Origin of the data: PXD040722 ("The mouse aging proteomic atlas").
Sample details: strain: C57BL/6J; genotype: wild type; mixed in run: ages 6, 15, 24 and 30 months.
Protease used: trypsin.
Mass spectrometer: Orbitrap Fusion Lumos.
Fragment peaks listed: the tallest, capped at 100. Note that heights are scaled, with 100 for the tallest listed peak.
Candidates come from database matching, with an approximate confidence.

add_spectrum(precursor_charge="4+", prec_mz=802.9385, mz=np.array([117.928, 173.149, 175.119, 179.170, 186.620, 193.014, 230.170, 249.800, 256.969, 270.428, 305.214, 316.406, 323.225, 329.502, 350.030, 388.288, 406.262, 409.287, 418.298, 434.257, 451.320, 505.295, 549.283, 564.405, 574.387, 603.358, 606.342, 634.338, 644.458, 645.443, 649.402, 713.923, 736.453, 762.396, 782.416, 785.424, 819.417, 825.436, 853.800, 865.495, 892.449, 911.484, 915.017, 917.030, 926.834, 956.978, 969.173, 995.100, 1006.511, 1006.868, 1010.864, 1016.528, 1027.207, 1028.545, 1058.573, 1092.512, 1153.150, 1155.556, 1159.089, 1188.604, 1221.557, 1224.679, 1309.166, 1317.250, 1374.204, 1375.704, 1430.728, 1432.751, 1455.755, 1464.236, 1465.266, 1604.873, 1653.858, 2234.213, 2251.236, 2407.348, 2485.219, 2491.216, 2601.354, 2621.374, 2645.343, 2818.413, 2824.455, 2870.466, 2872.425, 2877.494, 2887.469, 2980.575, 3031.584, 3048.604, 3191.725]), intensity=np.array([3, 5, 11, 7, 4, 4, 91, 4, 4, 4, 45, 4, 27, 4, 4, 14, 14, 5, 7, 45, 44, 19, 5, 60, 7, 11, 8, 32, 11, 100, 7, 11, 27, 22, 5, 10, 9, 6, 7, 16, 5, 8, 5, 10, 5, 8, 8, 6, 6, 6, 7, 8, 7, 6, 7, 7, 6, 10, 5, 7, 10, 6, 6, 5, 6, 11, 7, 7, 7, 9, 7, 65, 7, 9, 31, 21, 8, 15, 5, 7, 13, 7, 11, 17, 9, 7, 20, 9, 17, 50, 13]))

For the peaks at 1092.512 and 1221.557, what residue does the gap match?
A difference of 129.045 is observed; it matches glutamate (E), residue mass 129.043.

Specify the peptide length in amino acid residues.
It has 18 residues.

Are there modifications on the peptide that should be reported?
Yes, the peptide is modified: a TMTpro tag on the N-terminus, a TMTpro tag on K10, a TMTpro tag on K13 and a TMTpro tag on K18.

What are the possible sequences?
[TMTpro]-EAEQGSGEEK[TMTpro]EEK[TMTpro]EGDLK[TMTpro]
Confidence: 99%

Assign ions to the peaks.
451.320: y(1) +K[TMTpro], 564.405: y(2) +L, 736.453: y(4) +GD, 865.495: y(5) +E, 649.402: y(6)^2 +K[TMTpro], 713.923: y(7)^2 +E, 434.257: b(1) +[TMTpro]-E, 505.295: b(2) +A, 634.338: b(3) +E, 762.396: b(4) +Q, 819.417: b(5) +G, 1092.512: b(8) +SGE, 1221.557: b(9) +E, 1653.858: b(10) +K[TMTpro], 2645.343: b(16), 406.262: a(1), 606.342: a(3), 1604.873: parent^2, 305.214: intact tag